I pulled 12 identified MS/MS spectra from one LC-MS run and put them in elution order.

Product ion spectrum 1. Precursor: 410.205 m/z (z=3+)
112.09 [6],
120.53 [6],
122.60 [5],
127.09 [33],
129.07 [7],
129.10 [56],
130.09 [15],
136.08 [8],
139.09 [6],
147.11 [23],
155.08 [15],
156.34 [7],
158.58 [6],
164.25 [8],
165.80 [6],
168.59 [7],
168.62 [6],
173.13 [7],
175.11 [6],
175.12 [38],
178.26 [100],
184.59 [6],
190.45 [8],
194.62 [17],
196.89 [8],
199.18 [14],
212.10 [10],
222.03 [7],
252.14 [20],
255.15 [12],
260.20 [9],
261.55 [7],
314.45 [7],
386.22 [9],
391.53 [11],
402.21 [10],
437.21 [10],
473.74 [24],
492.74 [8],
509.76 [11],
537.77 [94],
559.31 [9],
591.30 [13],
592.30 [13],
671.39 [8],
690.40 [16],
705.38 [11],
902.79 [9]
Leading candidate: GPGAGSALDDGRR, probability 99%
Intensity explained: 34%; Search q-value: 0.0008; Observed mass: 1227.593 Da; Order not shown by the fragments: G1-P2, G5-D9, G11-R12
Matched peaks:
mz,ion
112.09,immonium R-NH3
127.09,a2
155.08,b2
175.12,y1
194.62,y3++
212.10,b3
252.14,y4++
473.74,y9++
537.77,y11++

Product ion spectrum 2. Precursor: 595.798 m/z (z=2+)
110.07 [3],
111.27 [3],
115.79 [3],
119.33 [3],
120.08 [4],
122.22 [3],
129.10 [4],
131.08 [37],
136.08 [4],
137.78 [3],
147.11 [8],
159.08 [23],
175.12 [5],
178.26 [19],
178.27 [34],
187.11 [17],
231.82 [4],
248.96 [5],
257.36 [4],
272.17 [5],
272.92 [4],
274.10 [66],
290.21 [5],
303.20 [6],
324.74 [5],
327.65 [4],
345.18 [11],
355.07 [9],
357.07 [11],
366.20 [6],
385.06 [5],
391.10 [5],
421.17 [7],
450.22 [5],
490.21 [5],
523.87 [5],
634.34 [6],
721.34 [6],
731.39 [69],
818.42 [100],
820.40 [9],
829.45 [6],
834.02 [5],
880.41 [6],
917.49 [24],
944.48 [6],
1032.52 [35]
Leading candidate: SADVSPTTEGVK, probability 99%
Intensity explained: 64%; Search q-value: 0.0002; Observed mass: 1189.581 Da; Order not shown by the fragments: S1-A2, T7-E9, G10-V11
Matched peaks:
mz,ion
129.10,y1-H2O
131.08,a2
147.11,y1
159.08,b2
187.11,int(VS)
274.10,b3
303.20,y3
366.20,y7++
634.34,y6
731.39,y7
818.42,y8
917.49,y9
1032.52,y10

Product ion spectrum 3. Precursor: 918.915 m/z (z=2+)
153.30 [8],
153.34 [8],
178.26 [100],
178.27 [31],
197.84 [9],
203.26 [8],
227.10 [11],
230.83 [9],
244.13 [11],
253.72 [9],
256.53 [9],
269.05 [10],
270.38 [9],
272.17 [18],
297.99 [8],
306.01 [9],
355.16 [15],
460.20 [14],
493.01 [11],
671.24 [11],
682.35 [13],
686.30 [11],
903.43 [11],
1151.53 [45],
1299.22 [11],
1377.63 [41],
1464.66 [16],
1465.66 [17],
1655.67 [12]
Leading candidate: DKESPEPEENPSPEPR, probability 90%
Intensity explained: 43%; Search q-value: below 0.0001; Observed mass: 1835.815 Da; Order not shown by the fragments: D1-K2, P5-E6, P7-N10, P11-E14, P15-R16
Matched peaks:
mz,ion
227.10,b2-NH3
244.13,b2
272.17,y2
355.16,b3-H2O
460.20,b4
682.35,y6
686.30,b6
1151.53,y10
1377.63,y12
1464.66,y13
1465.66,y13 M+1

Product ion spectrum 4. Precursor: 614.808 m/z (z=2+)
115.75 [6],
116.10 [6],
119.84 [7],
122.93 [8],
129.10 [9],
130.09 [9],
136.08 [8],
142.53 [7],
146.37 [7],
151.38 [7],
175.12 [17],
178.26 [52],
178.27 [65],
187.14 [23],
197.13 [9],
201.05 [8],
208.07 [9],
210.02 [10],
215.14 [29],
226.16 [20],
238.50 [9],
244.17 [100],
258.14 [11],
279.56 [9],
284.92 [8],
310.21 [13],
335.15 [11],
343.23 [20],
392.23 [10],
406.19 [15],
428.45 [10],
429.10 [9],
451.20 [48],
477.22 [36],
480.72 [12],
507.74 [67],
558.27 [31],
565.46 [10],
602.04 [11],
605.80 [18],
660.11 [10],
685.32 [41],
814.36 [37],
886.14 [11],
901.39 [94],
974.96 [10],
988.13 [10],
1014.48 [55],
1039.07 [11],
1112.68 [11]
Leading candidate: LTLSEAHAAC(cam)R, probability 99%
Intensity explained: 51%; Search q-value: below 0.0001; Observed mass: 1227.601 Da; Order not shown by the fragments: A6-H7
Matched peaks:
mz,ion
175.12,y1
187.14,a2
197.13,b2-H2O
215.14,b2
310.21,b3-H2O
335.15,y2
406.19,y3
451.20,y8++
477.22,y4
507.74,y9++
558.27,y10++
605.80,precursor-H2O++
685.32,y6
814.36,y7
901.39,y8
1014.48,y9

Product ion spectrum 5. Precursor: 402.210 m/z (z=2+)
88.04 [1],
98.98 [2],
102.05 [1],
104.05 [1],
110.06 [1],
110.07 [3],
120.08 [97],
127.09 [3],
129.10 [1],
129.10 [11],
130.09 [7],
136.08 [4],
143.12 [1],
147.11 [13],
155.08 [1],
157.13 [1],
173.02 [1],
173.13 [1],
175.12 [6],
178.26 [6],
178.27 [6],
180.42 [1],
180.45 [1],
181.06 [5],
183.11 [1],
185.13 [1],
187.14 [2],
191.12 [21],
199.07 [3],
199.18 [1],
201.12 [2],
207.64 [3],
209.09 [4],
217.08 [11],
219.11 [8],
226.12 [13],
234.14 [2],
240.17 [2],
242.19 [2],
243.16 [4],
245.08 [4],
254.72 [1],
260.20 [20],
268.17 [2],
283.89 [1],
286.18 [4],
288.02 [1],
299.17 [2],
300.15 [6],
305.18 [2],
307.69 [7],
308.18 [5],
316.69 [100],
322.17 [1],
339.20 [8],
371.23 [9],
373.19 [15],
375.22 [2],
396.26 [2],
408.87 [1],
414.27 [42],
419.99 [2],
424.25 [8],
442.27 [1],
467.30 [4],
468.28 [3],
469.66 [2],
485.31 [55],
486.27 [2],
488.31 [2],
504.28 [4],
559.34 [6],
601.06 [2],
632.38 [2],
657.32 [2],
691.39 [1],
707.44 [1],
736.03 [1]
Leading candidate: DEALDIK, probability 90%
Intensity explained: 14%; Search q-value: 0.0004; Observed mass: 802.405 Da; Order not shown by the fragments: D1-E2
Matched peaks:
mz,ion
88.04,a1
102.05,immonium E
129.10,y1-H2O
130.09,y1-NH3
147.11,y1
217.08,a2
242.19,y2-H2O
245.08,b2
260.20,y2
375.22,y3
488.31,y4
559.34,y5

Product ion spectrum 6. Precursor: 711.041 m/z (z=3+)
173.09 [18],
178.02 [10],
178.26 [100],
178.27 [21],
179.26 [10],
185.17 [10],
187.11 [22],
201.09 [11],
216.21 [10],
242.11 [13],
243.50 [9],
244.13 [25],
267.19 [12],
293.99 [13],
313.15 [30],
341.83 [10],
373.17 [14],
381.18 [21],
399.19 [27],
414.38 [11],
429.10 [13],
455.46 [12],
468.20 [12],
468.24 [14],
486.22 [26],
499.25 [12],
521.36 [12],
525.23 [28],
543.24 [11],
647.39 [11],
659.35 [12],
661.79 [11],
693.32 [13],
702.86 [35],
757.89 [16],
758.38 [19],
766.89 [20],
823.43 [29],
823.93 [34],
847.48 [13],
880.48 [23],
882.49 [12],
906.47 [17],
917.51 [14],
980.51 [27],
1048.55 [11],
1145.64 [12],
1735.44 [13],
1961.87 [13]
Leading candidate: TAAELLQSQGSQAGGSQTLKR, probability 90%
Intensity explained: 28%; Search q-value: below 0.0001; Observed mass: 2130.101 Da; Order not shown by the fragments: T1-A2, Q9-Q12, A13-R21
Matched peaks:
mz,ion
173.09,b2
244.13,b3
373.17,b4
468.24,b5-H2O
659.35,y13++
702.86,y14++
757.89,y15-H2O++
758.38,y15-NH3++
766.89,y15++
823.43,y16++
823.93,y16++ M+1
917.51,y9

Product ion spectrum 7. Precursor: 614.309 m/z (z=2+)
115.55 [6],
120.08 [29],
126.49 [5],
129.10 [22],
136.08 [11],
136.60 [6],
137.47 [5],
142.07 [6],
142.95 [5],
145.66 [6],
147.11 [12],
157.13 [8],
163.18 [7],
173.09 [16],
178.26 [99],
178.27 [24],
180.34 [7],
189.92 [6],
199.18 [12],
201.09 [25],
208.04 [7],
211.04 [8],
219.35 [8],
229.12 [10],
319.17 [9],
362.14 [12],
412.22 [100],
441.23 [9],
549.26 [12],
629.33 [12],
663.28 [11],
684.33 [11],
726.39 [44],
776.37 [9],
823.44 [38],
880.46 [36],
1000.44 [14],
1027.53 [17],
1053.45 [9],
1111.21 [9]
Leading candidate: AEFGPPGPGVGSR, probability 99%
Intensity explained: 47%; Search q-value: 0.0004; Observed mass: 1226.603 Da; Order not shown by the fragments: A1-E2, G7-V10, G11-R13
Matched peaks:
mz,ion
120.08,immonium F
173.09,a2
201.09,b2
319.17,y3
412.22,y9++
629.33,y7
726.39,y8
823.44,y9
880.46,y10
1027.53,y11

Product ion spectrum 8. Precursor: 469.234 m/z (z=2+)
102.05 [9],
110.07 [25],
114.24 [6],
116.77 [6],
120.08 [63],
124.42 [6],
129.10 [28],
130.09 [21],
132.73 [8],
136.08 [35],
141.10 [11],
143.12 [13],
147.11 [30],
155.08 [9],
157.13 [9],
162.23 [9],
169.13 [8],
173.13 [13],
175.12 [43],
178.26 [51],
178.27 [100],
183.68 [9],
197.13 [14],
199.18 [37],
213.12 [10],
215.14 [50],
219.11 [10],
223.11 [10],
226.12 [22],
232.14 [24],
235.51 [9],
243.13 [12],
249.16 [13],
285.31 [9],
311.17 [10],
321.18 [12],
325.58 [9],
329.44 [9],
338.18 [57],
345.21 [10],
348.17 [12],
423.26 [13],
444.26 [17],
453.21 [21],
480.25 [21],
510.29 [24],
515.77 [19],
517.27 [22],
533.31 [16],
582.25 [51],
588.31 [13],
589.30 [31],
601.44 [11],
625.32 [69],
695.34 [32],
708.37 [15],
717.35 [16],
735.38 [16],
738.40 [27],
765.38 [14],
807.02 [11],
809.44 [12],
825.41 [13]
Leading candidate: ELLEDYR, probability 95%
Intensity explained: 24%; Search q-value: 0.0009; Observed mass: 936.453 Da; Order not shown by the fragments: E1-L2
Matched peaks:
mz,ion
102.05,a1
136.08,immonium Y
175.12,y1
215.14,a2
243.13,b2
338.18,y2
348.17,y5++
453.21,y3
582.25,y4
695.34,y5

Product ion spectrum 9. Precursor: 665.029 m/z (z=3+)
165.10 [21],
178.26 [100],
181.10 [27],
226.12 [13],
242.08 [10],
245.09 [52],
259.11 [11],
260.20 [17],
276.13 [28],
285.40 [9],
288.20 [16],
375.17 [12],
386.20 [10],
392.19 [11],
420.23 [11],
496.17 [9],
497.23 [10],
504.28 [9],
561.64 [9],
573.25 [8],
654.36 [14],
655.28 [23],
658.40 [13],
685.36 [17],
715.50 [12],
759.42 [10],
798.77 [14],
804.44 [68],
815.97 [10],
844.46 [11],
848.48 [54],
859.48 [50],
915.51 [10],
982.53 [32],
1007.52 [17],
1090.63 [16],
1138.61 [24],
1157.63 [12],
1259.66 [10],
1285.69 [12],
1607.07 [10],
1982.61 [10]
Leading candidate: FQSLNAEINKPGASYILK, probability 90%
Intensity explained: 26%; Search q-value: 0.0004; Observed mass: 1992.065 Da; Order not shown by the fragments: F1-Q2, N5-I8, N9-K10, P11-I16, L17-K18
Matched peaks:
mz,ion
226.12,int(PGA)
259.11,b2-NH3
260.20,y2
276.13,b2
386.20,int(SLNA)
759.42,y14++
815.97,y15++
848.48,y8
859.48,y16++
1090.63,y10

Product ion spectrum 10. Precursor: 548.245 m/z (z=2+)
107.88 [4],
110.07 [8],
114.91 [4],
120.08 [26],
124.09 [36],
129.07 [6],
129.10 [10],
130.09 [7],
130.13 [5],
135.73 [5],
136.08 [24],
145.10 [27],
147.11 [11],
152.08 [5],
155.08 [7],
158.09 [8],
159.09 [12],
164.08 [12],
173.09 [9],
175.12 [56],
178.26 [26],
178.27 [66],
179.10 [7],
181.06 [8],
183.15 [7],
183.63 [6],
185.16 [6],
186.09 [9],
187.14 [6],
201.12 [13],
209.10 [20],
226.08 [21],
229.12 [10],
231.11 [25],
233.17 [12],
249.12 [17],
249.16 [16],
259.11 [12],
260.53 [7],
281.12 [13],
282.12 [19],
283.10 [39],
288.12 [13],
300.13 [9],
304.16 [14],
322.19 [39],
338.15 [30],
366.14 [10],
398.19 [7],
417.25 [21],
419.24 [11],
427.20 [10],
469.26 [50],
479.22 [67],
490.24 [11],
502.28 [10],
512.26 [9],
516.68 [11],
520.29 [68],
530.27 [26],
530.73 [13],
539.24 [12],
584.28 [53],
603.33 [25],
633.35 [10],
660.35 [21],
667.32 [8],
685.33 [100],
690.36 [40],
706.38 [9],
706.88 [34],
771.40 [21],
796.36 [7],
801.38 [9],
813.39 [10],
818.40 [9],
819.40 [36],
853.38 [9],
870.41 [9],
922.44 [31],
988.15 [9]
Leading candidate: (pyro)-QNGQTDFFR, probability 99%
Intensity explained: 31%; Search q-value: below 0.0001; Observed mass: 1094.475 Da; Order not shown by the fragments: Q1-N2
Matched peaks:
mz,ion
120.08,immonium F
158.09,y1-NH3
175.12,y1
226.08,b2
283.10,b3
300.13,int(NGQ)
322.19,y2
398.19,y6-H2O++
427.20,y7-NH3++
469.26,y3
539.24,precursor-H2O++
584.28,y4
667.32,y5-H2O
685.33,y5
796.36,y6-NH3
813.39,y6
853.38,y7-NH3
870.41,y7

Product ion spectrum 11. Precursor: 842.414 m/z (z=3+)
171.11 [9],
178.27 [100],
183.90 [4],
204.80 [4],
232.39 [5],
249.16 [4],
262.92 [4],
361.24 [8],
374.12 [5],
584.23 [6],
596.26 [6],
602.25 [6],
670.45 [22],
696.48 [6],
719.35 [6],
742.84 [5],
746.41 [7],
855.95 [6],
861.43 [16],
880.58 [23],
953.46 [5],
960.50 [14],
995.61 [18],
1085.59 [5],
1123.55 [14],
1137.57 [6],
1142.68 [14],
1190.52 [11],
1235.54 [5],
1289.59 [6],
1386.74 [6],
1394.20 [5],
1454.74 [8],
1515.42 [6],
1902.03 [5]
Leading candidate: ELDDELM(ox)KEAVLYVDSQEAALK, probability 90%
Intensity explained: 20%; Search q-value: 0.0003; Observed mass: 2524.220 Da; Order not shown by the fragments: E1-A10, S16-K22
Matched peaks:
mz,ion
584.23,b5-H2O
746.41,y7
861.43,y8
960.50,y9
1123.55,y10
1190.52,b10
1289.59,b11

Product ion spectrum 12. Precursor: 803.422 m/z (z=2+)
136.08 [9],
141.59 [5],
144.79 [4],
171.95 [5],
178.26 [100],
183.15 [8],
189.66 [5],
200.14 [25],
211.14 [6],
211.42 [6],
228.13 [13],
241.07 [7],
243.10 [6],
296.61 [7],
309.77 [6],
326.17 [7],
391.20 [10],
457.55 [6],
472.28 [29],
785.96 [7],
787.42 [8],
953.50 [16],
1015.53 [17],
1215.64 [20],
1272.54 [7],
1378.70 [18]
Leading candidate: NLYSLDLSDLPLDK, probability 90%
Intensity explained: 48%; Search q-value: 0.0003; Observed mass: 1604.829 Da; Order not shown by the fragments: N1-L2, S4-L5, D6-L7, S8-L10, P11-K14
Matched peaks:
mz,ion
136.08,immonium Y
183.15,int(LP-CO)
200.14,a2
211.14,int(LP)
228.13,b2
326.17,int(DLP)
391.20,b3
472.28,y4
787.42,y7
1015.53,y9
1215.64,y11
1378.70,y12

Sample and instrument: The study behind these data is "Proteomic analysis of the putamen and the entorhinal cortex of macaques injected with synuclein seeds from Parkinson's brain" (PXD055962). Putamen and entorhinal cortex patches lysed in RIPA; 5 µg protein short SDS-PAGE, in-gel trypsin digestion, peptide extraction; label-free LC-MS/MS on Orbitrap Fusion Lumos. Experimental condition: organism: Papio (baboon). enzyme=trypsin. How were the spectra acquired? On Orbitrap Fusion Lumos, using HCD.